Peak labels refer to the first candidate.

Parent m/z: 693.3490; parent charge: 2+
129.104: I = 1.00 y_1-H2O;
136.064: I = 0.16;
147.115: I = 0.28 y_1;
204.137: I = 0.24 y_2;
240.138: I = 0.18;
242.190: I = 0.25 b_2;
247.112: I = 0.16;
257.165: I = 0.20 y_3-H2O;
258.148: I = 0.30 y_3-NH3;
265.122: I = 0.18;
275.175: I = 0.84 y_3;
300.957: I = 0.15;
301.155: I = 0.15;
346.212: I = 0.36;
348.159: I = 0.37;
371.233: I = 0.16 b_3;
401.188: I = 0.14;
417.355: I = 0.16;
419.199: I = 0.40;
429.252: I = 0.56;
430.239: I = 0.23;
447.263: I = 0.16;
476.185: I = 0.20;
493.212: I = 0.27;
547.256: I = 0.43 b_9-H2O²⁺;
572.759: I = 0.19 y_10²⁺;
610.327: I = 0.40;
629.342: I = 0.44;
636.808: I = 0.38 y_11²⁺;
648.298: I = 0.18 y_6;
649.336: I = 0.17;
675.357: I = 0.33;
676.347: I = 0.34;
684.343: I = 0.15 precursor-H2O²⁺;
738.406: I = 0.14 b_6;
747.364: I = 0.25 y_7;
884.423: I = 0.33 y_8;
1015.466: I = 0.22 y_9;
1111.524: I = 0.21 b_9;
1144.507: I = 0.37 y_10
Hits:
#1 IKEMHVEEDAGK	99%
Modifications: none | Formula: C58H96N16O21S | Theoretical neutral mass: 1384.6657 Da | Explained intensity: 53% | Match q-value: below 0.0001 | Order taken from the database: E7-D9

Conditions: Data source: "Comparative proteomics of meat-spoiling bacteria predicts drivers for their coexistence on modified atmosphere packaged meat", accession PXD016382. Conditions of this sample: material: bacterial cells; medium: meat simulation medium; time: exponential growth phase. The proteins underwent trypsin digestion. The fragmentation method was HCD, and the measurements were made on Q Exactive HF-X.